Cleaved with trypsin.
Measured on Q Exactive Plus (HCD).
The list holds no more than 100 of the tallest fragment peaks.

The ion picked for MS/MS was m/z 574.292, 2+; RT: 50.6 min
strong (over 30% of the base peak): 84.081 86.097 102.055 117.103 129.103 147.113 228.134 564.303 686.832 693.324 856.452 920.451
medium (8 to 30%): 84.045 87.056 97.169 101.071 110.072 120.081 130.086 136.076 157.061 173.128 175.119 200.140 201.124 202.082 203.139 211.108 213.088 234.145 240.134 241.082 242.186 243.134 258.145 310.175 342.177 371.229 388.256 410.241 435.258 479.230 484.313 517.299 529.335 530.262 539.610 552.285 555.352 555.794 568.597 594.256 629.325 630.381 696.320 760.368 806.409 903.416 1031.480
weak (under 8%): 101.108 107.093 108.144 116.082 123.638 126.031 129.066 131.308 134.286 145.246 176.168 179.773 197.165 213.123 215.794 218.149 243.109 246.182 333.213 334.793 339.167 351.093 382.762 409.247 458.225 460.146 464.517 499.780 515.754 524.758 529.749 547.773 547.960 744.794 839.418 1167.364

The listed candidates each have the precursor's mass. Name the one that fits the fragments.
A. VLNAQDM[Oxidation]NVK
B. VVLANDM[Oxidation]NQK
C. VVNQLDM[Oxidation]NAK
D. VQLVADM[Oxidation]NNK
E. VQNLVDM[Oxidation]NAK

Best fit: E
Matched b and y ion counts: 3 for A, 2 for B, 5 for C, 4 for D and 10 for E.

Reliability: confident
Interpreted peaks: 84.045 (imm. Q-NH3); 84.081 (imm. K-NH3); 86.097 (imm. L/I); 87.056 (imm. N); 101.071 (imm. Q); 101.108 (imm. K); 129.103 (y(1)-H2O); 130.086 (y(1)-NH3); 147.113 (y(1)); 200.140 (a(2)); 201.124 (y(2)-NH3); 211.108 (b(2)-NH3); 218.149 (y(2)); 228.134 (b(2)); 342.177 (b(3)); 479.230 (y(4)); 515.754 (y(9)-H2O++); 524.758 (y(9)++); 594.256 (y(5)); 629.325 (y(6)-CH4SO); 693.324 (y(6)); 806.409 (y(7)); 856.452 (y(8)-CH4SO); 903.416 (y(8)-NH3); 920.451 (y(8)); 1031.480 (y(9)-NH3)